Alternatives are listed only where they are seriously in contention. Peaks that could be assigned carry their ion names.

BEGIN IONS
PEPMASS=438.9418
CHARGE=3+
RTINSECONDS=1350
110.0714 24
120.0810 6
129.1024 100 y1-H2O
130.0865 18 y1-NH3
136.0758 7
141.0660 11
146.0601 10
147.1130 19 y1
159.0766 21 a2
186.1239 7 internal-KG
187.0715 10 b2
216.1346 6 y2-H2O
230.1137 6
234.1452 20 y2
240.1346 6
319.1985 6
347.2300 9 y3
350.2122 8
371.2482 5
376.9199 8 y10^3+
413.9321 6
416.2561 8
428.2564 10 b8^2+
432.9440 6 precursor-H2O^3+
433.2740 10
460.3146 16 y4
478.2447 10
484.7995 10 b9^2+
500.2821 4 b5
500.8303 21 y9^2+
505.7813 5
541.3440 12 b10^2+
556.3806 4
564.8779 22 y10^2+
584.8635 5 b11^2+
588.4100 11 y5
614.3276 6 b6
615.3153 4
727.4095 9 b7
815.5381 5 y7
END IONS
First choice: GEKGKNIKIISK
Est. probability: 99%
Mods: none | Molecular formula: C58H107N17O17 | Calculated mass: 1313.8031 Da | Error: +0.4 ppm | Intensity explained: 72% | Cleavages seen: 9 of 11 | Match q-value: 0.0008 | Source protein: Pyruvate kinase PKM (PKM, P14618) | Taxon: Homo sapiens | Order not fixed by the main ion series: G1-E2, G4-K5

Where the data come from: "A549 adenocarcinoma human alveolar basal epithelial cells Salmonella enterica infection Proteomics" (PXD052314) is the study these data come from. Species in the dataset: Escherichia coli and Homo sapiens. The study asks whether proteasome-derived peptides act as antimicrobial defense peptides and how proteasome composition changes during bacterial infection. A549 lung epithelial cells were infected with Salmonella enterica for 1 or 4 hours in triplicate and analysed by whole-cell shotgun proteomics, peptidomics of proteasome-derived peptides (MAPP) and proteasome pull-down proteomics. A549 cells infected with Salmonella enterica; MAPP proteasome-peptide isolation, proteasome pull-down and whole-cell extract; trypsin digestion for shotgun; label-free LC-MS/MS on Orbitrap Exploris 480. Sample conditions: strain: A549; material: cells. No protease step here; the peptides were measured undigested. Precursors were fragmented using HCD; instrument: Orbitrap Exploris 480.